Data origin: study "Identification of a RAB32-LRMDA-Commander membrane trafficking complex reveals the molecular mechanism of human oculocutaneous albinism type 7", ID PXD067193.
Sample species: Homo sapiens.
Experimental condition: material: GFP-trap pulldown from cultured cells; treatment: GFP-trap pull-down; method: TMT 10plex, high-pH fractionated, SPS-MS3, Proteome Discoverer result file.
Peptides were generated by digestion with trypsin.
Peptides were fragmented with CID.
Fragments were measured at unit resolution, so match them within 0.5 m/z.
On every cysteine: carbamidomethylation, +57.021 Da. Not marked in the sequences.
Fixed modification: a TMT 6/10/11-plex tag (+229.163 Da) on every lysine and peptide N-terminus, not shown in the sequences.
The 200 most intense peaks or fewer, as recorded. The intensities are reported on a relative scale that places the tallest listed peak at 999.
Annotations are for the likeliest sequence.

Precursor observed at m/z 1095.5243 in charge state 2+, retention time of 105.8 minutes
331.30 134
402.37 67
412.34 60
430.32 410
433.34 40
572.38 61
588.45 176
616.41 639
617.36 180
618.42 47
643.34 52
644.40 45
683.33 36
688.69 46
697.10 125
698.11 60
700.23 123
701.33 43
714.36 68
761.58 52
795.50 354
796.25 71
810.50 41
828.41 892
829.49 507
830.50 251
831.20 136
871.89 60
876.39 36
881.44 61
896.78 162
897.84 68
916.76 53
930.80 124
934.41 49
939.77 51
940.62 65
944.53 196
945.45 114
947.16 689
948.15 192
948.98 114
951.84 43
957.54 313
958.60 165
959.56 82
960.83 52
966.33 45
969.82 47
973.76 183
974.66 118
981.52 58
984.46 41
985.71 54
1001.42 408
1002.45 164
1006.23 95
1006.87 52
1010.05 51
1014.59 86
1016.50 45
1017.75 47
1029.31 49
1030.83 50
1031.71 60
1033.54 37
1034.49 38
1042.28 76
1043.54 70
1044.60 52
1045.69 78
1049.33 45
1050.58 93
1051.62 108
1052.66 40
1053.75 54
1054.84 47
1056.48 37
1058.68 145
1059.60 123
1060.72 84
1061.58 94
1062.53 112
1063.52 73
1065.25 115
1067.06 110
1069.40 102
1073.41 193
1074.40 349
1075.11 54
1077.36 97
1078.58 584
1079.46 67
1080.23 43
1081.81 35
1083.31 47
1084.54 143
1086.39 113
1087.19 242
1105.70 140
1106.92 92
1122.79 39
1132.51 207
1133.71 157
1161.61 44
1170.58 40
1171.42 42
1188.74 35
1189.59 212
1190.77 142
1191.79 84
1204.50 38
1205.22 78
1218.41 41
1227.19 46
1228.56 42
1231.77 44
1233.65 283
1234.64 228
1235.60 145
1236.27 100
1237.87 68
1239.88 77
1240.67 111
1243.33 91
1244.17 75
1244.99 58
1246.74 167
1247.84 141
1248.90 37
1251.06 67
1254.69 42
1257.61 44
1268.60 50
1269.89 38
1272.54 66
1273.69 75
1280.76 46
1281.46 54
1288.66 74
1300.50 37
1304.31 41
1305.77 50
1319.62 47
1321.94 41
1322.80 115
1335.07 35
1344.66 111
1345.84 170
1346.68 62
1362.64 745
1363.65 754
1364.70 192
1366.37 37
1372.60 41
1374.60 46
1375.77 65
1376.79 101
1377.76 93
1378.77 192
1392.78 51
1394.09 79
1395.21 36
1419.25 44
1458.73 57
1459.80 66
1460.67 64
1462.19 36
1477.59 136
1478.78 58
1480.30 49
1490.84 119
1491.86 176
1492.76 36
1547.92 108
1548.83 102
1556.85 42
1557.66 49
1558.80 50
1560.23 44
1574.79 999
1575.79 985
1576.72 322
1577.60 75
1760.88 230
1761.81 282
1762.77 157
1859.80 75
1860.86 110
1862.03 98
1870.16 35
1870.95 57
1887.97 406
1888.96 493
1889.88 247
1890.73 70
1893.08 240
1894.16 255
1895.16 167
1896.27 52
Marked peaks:
ion	m/z
y5	643.34
y6 +G	700.23
y8 +PF	944.53
y9 +G	1001.42
y10 +M	1132.51
y11 +T	1233.65
y12 +E	1362.64
y13 +D	1477.59
y14 +P	1574.79
y15 +W	1760.88
b1 +T	331.30
b2 +V	430.32
b3 +W	616.41
b5 +PD	828.41
b6 +E	957.54
b7 +T	1058.68
b8 +M	1189.59
b9 +G	1246.74
b11 +PF	1490.84
b12 +G	1547.92
b15 +PQD	1887.97
y6-NH3	683.33
y9-NH3	984.46
y12-H2O	1344.66
y14-NH3	1557.66
b2-H2O	412.34
b5-H2O	810.50
b9-H2O	1228.56
b15-NH3	1870.95
a2	402.37
a3	588.45
a8	1161.61
y6 isotope	701.33
b5 isotope	829.49
y8 isotope	945.45
b6 isotope	958.60
y9 isotope	1002.45
b7 isotope	1059.60
y10 isotope	1133.71
b8 isotope	1190.77
y11 isotope	1234.64
b9 isotope	1247.84
y12 isotope	1363.65
y13 isotope	1478.78
b12 isotope	1548.83
y14-NH3 isotope	1558.80
y14 isotope	1575.79
y15 isotope	1761.81
b15 isotope	1888.96
Leading candidate: TVWPDETMGPFGPQDQR
How sure: 0.99
Alternative assignments: none
PTMs: only the fixed ones
Elemental formula: C94[13C]4H145N24[15N]O30S
Explained intensity: 46%
Protein: Cobalamin trafficking protein CblD (MMADHC, Q9H3L0)
Species: Homo sapiens
Neutral mass: 2189.034 Da
Stretches of unproven order: P10-F11, P13-D15, Q16-R17